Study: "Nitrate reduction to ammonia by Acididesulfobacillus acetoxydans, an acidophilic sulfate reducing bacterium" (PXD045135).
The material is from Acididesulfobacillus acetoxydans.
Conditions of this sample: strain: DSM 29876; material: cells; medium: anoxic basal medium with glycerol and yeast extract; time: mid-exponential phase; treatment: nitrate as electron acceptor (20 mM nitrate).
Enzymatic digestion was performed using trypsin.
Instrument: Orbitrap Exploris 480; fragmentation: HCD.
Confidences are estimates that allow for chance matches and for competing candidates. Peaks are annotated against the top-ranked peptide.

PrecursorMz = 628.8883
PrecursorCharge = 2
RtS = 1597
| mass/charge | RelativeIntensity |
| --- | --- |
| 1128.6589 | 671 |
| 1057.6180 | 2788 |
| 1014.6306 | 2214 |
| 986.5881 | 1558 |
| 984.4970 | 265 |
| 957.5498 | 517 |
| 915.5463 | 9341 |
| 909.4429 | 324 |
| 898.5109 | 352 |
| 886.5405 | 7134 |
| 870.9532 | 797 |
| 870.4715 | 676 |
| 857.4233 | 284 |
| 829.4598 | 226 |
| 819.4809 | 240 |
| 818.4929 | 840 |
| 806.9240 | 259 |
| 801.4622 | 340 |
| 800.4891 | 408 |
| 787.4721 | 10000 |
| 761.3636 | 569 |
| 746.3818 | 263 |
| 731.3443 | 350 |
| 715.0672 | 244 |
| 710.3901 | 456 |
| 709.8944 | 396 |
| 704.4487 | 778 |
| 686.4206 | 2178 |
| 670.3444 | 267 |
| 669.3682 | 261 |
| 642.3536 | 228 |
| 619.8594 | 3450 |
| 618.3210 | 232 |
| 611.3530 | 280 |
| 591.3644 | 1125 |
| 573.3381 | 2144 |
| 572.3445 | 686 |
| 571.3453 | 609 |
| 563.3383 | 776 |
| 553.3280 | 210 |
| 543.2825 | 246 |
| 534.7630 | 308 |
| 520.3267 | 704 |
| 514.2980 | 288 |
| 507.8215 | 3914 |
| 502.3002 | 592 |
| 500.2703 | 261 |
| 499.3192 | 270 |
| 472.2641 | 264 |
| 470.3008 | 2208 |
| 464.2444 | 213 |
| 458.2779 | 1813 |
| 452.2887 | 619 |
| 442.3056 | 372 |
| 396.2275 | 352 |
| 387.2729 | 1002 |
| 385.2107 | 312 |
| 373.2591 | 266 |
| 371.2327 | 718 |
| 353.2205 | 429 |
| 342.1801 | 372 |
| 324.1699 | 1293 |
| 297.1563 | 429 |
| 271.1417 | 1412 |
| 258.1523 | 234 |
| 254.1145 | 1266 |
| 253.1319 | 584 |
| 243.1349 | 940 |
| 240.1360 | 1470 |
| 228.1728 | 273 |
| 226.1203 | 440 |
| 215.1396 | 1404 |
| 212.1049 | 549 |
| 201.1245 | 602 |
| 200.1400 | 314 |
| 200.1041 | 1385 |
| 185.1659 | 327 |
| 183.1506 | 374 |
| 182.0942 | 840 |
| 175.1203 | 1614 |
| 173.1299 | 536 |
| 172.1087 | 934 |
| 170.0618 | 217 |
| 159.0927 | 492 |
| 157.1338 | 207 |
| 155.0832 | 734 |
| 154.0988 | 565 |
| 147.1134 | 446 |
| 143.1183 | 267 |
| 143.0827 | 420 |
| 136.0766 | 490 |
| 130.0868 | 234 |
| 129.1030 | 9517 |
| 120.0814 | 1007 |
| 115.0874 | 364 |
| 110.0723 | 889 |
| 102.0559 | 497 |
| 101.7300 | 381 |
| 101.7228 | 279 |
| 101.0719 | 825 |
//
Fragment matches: 102.06 = immonium E, 175.12 = y1, 215.14 = a2, 243.13 = b2, 353.22 = b3-H2O, 371.23 = b3, 387.27 = y3, 442.31 = a4, 452.29 = b4-H2O, 470.30 = b4, 502.30 = y4, 507.82 = y9++, 563.34 = y10-H2O++, 571.35 = b5, 572.34 = y10++, 573.34 = y5, 686.42 = y6, 787.47 = y7, 886.54 = y8, 1014.63 = y9
Sequence: LEKVTLADVLR 99%
Elemental formula: C56H101N15O17 | Calculated mass: 1255.7500 Da | Precursor mass error: +9.6 ppm | Intensity explained: 38% | From protein: Mitochondrial-processing peptidase subunit beta (DEACI_0968, A0A8S0W9E5) | Position in protein: 377-387 | Measured neutral mass: 1255.762 Da | Residues whose order the peaks leave open: V9-L10
Apparently also in the isolation window: QAAAPNLAFVVR, charge 2, m/z 628.86; its peaks: 200.10 = b2, 271.14 = b3, 342.18 = b4, 373.26 = y3, 520.33 = y4, 591.36 = y5, 704.45 = y6, 818.49 = y7, 915.55 = y8, 986.59 = y9, 1057.62 = y10, 1128.66 = y11